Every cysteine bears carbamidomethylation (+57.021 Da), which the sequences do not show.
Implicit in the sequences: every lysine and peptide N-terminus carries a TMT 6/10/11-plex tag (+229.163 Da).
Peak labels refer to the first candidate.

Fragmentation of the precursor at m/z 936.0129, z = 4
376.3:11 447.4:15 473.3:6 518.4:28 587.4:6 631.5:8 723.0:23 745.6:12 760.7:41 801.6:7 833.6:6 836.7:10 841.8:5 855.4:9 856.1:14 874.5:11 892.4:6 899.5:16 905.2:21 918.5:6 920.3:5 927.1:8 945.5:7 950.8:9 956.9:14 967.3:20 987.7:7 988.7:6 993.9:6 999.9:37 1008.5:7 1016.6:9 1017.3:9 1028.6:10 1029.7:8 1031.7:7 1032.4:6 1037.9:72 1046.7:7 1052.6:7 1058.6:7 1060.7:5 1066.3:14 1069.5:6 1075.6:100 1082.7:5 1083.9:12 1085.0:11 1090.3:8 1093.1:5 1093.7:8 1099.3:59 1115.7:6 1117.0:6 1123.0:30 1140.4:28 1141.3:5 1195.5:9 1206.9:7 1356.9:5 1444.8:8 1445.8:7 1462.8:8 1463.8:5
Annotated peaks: 376.3 -> y1, 447.4 -> y2, 518.4 -> y3, 631.5 -> y4, 745.6 -> y5, 874.5 -> y6, 945.5 -> y7, 473.3 -> y7(2+), 1046.7 -> y8, 1462.8 -> y12, 967.3 -> y14(2+), 1016.6 -> y15(2+), 1206.9 -> y18(2+), 587.4 -> b3, 801.6 -> b5, 987.7 -> b6, 1058.6 -> b7, 1115.7 -> b8, 1444.8 -> b11, 855.4 -> b13(2+), 905.2 -> b14(2+), 1083.9 -> b15(2+), 760.7 -> b16(3+), 836.7 -> b18(3+), 899.5 -> b20(3+), 956.9 -> b22(3+), 999.9 -> b23(3+), 1037.9 -> b24(3+), 1075.6 -> b25(3+), 1099.3 -> b26(3+), 1123.0 -> b27(3+), 1028.6 -> y8-H2O, 1140.4 -> b16(2+) or y17-H2O(2+), 1463.8 -> y12 isotope
Leading candidate: LEDTLWAGLTDQHVKLPMGMTAENLAAK, probability 0.99
Modifications: only the fixed ones
Calculated mass: 3740.0250 Da
Mass error: -0.7 ppm
Share of listed intensity explained: 74%
Cleavages seen: 20 of 27
From protein: 3-ketoacyl-CoA thiolase, mitochondrial (Acaa2, P13437)
Species: Rattus norvegicus
Neutral mass: 3740.022 Da

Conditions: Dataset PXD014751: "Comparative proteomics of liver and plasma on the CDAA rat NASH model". Derived from Rattus norvegicus. Rats were fed a choline-deficient L-amino acid-defined (CDAA) diet with cholesterol to induce NASH or a choline-supplemented (CSAA) control diet, and liver and plasma were profiled by TMT proteomics at 12 weeks to find fibrosis-predictive plasma biomarkers. Healthy and diseased animals were distributed equally across TMT plexes, and the results were integrated with liver RNA-Seq and histology. Conditions of this sample: strain: Han Wistar (RjHan:WI); time: 12 weeks on diet; diet: CDAA and CSAA animals mixed in one TMT plex. Protease for the digest: trypsin. Fragmentation by CID; spectra measured on Orbitrap Fusion Lumos. MS2 resolution: low (0.5 m/z tolerance).